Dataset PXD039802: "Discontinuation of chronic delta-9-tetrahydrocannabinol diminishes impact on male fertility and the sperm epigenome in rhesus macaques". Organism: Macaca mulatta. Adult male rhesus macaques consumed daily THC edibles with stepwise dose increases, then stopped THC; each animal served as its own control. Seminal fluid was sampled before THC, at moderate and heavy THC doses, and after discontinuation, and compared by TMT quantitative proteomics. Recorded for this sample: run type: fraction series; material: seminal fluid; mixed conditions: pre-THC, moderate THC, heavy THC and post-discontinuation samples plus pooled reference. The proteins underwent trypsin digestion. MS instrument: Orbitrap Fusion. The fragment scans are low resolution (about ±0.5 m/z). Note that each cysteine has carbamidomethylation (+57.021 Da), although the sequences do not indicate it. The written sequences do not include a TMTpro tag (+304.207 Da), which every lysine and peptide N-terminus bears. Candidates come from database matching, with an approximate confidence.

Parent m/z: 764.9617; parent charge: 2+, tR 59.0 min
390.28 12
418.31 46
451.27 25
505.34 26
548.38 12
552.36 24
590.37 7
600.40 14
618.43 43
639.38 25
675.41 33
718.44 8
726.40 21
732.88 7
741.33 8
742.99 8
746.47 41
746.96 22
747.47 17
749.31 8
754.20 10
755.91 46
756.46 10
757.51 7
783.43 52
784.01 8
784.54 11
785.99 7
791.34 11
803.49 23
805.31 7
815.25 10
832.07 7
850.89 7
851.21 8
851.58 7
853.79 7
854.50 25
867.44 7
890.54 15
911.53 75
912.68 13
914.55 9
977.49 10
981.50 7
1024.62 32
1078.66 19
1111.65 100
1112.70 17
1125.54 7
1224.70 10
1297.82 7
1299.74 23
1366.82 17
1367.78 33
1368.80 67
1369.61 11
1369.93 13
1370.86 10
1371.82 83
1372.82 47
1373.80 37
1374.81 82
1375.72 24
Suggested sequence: LSLGAGSSTK 99%
Mods: only the fixed ones; Molecular formula: C54[13C]14H119N13[15N]4O21; Calculated mass: 1527.9118 Da; Error: -1.9 ppm; Share of listed intensity explained: 52%; Bond coverage: 9 of 9; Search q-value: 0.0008; Precursor neutral mass: 1527.909 Da
Annotation: a1 = 390.28, b1 = 418.31, y1 = 451.27, b2 = 505.34, y2 = 552.36, a3 = 590.37, b3-18 = 600.40, b3 = 618.43, y3 = 639.38, b4 = 675.41, a5 = 718.44, y4 = 726.40, b5 = 746.47, prec-18(2+) = 755.91, y5 = 783.43, b6 = 803.49, y6 = 854.50, b7 = 890.54, y7 = 911.53, y7 isotope = 912.68, b8 = 977.49, y8 = 1024.62, b9 = 1078.66, y9 = 1111.65, y9 isotope = 1112.70